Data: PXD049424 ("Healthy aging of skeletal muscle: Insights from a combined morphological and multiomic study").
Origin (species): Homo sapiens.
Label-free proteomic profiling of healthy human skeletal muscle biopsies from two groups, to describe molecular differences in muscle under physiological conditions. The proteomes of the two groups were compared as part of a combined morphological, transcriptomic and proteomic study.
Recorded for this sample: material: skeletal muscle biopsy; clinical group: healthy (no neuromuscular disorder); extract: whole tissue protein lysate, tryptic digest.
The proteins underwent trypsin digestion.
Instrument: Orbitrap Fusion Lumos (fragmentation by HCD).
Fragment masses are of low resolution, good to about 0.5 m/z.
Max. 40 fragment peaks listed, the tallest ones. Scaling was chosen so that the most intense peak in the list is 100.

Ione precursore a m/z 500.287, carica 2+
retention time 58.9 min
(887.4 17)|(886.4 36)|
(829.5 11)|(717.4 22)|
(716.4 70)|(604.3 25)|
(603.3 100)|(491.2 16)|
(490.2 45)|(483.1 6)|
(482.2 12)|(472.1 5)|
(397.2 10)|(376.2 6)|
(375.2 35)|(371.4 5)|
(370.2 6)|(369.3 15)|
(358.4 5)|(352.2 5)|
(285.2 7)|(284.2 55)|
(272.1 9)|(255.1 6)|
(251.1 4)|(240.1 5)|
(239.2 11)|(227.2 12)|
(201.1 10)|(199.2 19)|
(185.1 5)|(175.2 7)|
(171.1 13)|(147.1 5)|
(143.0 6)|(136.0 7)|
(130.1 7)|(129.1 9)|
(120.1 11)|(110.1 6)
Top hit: LGLLLDCPR (99%)
Modified residues: none | Elemental formula: C44H78N12O12S | Calculated monoisotopic mass: 998.5583 Da | From protein: Kelch-like protein 41 (KLHL41, O60662) | Observed mass: 998.559 Da | Residues the ladder does not order: none
Matched peaks: a2 = 143.0, b2 = 171.1, y1 = 175.2, y2-NH3 = 255.1, y2 = 272.1, b3 = 284.2, a4 = 369.3, y3 = 375.2, y3 isotope = 376.2, b4 = 397.2, y4-H2O = 472.1, y4 = 490.2, y5 = 603.3, y5 isotope = 604.3, y6 = 716.4, y6 isotope = 717.4, y7 = 829.5, y8 = 886.4, y8 isotope = 887.4